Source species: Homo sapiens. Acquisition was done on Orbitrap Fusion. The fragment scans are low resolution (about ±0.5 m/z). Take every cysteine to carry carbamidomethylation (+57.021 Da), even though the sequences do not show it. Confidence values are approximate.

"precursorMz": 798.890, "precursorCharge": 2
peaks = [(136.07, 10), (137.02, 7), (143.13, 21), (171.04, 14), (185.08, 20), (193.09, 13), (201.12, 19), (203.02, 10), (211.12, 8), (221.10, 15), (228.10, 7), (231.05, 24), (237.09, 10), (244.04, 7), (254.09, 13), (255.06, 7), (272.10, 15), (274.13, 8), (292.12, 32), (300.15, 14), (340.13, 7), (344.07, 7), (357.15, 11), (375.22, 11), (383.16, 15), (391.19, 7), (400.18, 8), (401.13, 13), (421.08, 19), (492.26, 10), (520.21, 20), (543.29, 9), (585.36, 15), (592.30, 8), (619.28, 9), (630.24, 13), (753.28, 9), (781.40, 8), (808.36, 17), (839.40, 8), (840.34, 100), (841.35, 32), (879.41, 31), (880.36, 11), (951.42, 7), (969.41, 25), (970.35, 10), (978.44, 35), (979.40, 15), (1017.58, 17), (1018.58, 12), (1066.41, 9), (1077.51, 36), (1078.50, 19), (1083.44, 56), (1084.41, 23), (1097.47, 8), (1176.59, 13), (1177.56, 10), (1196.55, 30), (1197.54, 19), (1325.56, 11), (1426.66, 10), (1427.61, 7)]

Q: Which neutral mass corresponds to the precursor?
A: 1595.765 Da, the result of (m/z minus 1.00728) times 2.

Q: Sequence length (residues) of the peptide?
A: Length: 14 residues.

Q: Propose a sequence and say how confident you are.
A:
* AVTELNEPLSNEDR(+10.01): very strong

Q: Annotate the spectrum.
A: 185.08 y_1, 300.15 y_2, 543.29 y_4, 630.24 y_5, 840.34 y_7, 969.41 y_8, 1083.44 y_9, 1196.55 y_10, 1325.56 y_11, 1426.66 y_12, 171.04 b_2, 272.10 b_3, 401.13 b_4, 951.42 y_8-18, 1066.41 y_9-17, 254.09 b_3-18, 383.16 b_4-18, 143.13 a_2, 244.04 a_3, 841.35 y_7 isotope, 970.35 y_8 isotope, 1084.41 y_9 isotope, 1197.54 y_10 isotope, 1427.61 y_12 isotope